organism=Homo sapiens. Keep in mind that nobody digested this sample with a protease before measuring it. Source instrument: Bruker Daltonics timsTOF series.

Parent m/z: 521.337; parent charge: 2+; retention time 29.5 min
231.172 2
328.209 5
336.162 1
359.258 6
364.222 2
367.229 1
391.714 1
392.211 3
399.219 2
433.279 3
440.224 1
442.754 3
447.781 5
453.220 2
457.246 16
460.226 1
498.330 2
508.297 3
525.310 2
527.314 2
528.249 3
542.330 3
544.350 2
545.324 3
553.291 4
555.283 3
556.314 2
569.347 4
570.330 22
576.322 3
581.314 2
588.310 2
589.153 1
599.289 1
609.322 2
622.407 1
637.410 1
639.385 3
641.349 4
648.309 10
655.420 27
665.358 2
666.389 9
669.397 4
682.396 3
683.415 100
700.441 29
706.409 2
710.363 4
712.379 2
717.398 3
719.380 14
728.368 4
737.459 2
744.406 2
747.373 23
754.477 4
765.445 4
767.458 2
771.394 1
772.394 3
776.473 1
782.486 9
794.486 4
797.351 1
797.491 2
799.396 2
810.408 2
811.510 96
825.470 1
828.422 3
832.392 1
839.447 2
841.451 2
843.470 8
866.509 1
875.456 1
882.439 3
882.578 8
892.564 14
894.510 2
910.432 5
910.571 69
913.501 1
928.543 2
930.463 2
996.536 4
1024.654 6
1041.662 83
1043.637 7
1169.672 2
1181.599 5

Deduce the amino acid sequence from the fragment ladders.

A precursor at m/z 521.337 with charge 2+ means a neutral mass of 1040.659 Da.

In the y series, reading runs from the C-terminus and begins at water plus a proton (19.018):
y2 231.172: +212.154 = possibly L/I + V (order not shown)
y3 359.258: +128.086 = K
y? 700.441: +341.183 = a gap of unknown composition
Whole peptide (MH+) minus the last y ion: 341.23 = a gap of unknown composition

The b series goes from the N-terminus, and its starting value is a proton (1.007):
b? 457.246: +456.239 = a gap of unknown composition
b? 570.330: +113.084 = L/I
b? 683.415: +113.085 = L/I
b? 811.510: +128.095 = K
b? 910.571: +99.061 = V
Last b ion to MH+ minus water: 113.09 = L/I

Across the two ladders, b 457.246 to the complement of y 700.441: 115.01 = D

From these steps alone: [341.23 Da]DLLKVL. I and L are not distinguished.

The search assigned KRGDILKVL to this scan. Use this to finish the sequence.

341.23 = KRG (calculated 341.218)
Calculated mass 1040.671 Da; observed 1040.659 Da.

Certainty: 0.99
Fragment assignments: 231.172 [y2] | 359.258 [y3] | 700.441 [y6] | 457.246 [b4] | 570.330 [b5] | 683.415 [b6] | 811.510 [b7] | 910.571 [b8] | 440.224 [b4-NH3] | 553.291 [b5-NH3] | 666.389 [b6-NH3] | 794.486 [b7-NH3] | 892.564 [b8-H2O] | 542.330 [a5] | 655.420 [a6] | 882.578 [a8] | 1041.662 [p] | 399.219 [internal-GDIL]